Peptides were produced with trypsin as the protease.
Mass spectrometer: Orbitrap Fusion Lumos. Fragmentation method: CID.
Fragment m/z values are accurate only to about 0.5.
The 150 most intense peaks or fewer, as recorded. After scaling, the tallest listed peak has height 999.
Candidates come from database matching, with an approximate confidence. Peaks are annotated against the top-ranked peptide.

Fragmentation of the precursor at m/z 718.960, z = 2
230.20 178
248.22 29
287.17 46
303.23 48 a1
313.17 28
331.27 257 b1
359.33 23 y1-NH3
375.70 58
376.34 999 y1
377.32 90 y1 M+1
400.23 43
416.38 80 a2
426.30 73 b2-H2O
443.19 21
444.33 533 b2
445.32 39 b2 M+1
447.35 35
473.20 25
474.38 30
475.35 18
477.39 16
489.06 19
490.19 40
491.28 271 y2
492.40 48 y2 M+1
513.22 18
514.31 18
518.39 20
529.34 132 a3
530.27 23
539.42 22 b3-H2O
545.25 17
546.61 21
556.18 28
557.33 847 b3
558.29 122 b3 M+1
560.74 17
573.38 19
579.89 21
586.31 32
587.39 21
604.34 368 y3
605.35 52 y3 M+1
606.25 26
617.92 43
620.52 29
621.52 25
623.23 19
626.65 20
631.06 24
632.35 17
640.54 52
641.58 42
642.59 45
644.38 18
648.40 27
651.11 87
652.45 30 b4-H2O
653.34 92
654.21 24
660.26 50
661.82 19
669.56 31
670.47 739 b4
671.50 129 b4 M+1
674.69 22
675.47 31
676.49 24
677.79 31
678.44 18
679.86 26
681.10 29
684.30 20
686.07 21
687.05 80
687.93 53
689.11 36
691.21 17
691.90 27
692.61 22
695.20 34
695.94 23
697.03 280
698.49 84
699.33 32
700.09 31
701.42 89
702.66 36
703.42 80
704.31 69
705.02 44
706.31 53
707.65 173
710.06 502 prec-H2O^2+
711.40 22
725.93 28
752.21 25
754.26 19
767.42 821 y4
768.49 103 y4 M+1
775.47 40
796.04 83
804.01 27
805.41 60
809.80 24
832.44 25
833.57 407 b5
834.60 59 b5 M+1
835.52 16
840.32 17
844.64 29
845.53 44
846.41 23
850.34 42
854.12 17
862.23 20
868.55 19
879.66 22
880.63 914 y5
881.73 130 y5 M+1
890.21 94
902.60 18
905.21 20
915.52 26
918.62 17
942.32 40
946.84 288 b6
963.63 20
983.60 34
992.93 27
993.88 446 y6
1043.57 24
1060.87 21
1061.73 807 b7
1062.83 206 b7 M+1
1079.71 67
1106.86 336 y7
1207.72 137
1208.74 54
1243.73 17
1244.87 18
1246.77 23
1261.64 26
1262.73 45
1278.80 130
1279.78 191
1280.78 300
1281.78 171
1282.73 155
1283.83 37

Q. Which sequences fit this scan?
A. (tmt)-TLIIYLDK(tmt) - almost certain, 99%